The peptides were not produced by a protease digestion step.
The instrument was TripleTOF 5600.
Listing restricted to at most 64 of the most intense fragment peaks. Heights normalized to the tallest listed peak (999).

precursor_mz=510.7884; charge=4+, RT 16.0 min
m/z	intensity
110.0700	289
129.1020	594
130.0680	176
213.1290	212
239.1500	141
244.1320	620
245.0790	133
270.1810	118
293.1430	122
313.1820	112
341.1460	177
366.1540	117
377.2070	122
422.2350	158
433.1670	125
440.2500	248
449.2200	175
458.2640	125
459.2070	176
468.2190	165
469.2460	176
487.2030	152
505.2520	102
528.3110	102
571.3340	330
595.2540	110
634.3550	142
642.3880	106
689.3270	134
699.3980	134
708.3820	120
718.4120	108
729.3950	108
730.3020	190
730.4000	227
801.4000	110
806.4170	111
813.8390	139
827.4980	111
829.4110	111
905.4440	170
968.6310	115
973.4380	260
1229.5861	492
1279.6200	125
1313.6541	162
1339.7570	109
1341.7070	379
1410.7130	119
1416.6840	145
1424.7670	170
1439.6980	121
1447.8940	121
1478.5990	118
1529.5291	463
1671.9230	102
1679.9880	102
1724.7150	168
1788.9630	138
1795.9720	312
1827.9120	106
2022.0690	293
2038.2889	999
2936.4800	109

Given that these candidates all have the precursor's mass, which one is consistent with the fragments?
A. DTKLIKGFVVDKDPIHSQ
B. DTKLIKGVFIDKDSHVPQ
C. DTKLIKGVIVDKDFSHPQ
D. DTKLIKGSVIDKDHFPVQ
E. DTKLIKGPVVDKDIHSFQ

The peptide is DTKLIKGVIVDKDFSHPQ (C). Matched ions (b and y): 6 for A, 6 for B, 11 for C, 6 for D and 5 for E.

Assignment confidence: confident, 99%
Ion assignments: [(110.0700, "imm. H"), (244.1320, "y2"), (270.1810, "int(GVI)"), (440.2500, "b4-H2O"), (458.2640, "b4"), (468.2190, "y4"), (487.2030, "y8 2+"), (528.3110, "y14 3+"), (571.3340, "b5"), (642.3880, "y17 3+"), (730.3020, "y6"), (968.6310, "b9"), (973.4380, "y8"), (1341.7070, "y12")]